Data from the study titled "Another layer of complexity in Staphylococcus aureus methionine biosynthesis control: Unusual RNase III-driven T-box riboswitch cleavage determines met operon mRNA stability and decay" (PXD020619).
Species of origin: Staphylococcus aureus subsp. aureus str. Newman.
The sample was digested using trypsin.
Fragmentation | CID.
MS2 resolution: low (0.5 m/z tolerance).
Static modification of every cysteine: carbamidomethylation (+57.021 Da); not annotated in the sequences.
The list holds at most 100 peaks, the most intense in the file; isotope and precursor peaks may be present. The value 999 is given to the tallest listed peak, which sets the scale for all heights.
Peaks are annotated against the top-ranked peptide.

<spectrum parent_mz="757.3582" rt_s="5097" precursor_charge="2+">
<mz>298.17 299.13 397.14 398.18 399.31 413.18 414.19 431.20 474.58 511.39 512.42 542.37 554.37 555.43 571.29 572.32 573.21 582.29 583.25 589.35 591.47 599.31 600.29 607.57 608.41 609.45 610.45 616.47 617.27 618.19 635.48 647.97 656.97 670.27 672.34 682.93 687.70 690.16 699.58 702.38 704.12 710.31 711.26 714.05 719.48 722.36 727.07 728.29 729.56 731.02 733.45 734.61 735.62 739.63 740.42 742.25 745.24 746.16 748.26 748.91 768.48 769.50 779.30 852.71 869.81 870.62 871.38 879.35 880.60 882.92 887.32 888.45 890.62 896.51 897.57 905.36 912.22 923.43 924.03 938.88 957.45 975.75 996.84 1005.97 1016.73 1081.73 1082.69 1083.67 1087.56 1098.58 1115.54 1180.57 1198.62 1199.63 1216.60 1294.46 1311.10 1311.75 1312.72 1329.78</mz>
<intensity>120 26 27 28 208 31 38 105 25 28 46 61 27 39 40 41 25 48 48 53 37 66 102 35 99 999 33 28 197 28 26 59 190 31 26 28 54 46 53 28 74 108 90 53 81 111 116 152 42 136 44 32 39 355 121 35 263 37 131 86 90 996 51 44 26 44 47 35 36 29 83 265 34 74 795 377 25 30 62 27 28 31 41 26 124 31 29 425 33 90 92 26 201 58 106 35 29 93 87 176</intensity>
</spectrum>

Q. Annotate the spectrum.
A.
399.31 → y3
512.42 → y4
609.45 → y5
769.50 → y6
897.57 → y7
1083.67 → y8
542.37 → y8 2+
1198.62 → y9
1312.72 → y10
656.97 → y10 2+
431.20 → b4
617.27 → b5
745.24 → b6
905.36 → b7
1115.54 → b9
1216.60 → b10
1329.78 → b11
591.47 → y5-H2O
880.60 → y7-NH3
1180.57 → y9-H2O
413.18 → b4-H2O
414.19 → b4-NH3
599.31 → b5-H2O
600.29 → b5-NH3
728.29 → b6-NH3
887.32 → b7-H2O
1098.58 → b9-NH3
589.35 → a5
1087.56 → a9
298.17 → b3-H2O or y2
748.26 → p-H2O 2+
610.45 → y5 isotope
618.19 → b5 isotope
746.16 → b6 isotope

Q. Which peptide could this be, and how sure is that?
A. SNNDWQCPLTIR[Label:13C(6)15N(4)]
Confidence: very high